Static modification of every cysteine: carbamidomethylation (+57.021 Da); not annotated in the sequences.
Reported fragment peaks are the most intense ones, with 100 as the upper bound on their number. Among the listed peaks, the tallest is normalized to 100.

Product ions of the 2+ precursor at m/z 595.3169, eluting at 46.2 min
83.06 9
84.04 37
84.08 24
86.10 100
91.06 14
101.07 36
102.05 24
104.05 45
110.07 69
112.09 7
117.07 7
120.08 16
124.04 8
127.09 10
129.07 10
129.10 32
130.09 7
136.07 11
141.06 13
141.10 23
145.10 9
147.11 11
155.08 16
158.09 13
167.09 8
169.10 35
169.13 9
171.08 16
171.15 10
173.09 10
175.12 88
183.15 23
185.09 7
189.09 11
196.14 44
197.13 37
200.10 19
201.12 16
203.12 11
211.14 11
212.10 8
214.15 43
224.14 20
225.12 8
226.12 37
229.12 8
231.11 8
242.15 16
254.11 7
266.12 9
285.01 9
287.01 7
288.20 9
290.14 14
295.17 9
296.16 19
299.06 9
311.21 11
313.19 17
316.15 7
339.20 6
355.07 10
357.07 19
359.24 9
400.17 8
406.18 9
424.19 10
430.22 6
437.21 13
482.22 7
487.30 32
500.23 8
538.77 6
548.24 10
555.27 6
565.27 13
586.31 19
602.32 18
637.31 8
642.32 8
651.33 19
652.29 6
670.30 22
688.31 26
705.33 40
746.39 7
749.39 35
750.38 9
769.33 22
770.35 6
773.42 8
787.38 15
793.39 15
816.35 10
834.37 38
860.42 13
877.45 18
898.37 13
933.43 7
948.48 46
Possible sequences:
  QLAQFDQAIR (confidence 99%)
Formula: C52H84N16O16; Mass error: -4.9 ppm; Intensity explained: 36%; Source protein: Alanine racemase (alr, A0A0K2GBC5); Location: 183-192; Taxon: Nitrospira moscoviensis; Observed mass: 1188.619 Da
What each peak is: imm. Q-NH3 = 84.04; imm. L/I = 86.10; a1 = 101.07; imm. R-NH3 = 112.09; imm. F = 120.08; y1-NH3 = 158.09; y1 = 175.12; a2 = 214.15; b2-H2O = 224.14; b2-NH3 = 225.12; b2 = 242.15; y2 = 288.20; b3-H2O = 295.17; b3-NH3 = 296.16; b3 = 313.19; y3 = 359.24; y7-H2O^2+ = 430.22; y4 = 487.30; p-H2O^2+ = 586.31; y5 = 602.32; y6 = 749.39; y7-NH3 = 860.42; y7 = 877.45; y8 = 948.48

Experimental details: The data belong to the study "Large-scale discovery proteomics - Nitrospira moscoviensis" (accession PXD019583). Source organism: Nitrospira moscoviensis. The sample: run type: fraction series; strain: M-1; genome: NZ_CP011801.1; material: cells; medium: NOB mineral salts medium with nitrite; setting: membrane bioreactor, steady state; extract: soluble protein fraction, high pH reversed-phase fractionated; fraction: high pH fraction 4. The peptides result from digestion with trypsin. Acquisition was done on Q Exactive.